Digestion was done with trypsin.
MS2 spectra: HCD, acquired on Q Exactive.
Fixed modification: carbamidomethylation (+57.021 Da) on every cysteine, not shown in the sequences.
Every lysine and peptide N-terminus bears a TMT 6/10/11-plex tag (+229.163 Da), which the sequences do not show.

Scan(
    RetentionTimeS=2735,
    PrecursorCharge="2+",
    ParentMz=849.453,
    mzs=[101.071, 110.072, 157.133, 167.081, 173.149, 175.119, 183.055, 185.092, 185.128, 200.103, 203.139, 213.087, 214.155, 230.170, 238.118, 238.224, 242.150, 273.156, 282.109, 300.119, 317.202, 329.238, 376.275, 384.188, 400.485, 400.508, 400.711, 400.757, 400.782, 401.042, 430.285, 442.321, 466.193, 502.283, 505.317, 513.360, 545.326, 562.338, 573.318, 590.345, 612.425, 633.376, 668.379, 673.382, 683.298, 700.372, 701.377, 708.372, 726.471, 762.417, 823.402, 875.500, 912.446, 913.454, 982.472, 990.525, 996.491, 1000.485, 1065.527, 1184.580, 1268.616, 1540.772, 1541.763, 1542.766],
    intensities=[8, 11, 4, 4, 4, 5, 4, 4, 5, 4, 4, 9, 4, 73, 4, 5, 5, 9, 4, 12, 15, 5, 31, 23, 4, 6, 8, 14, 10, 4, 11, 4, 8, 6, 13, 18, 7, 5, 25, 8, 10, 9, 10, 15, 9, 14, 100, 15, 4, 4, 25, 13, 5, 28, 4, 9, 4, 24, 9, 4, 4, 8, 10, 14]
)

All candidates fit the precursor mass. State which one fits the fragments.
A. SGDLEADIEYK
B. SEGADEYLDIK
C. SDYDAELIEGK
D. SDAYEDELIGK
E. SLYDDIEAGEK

SLYDDIEAGEK, listed as E. Number of matched b and y ions: 3 for A, 2 for B, 3 for C, 2 for D and 13 for E.

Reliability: 99%
Identified fragments:
- cleaved tag, 230.170
- b1, 317.202
- y1, 376.275
- b2, 430.285
- y2, 505.317
- y3, 562.338
- y4, 633.376
- b4, 708.372
- y5, 762.417
- b5, 823.402
- y6, 875.500
- y7, 990.525
- b7, 1065.527
- y9, 1268.616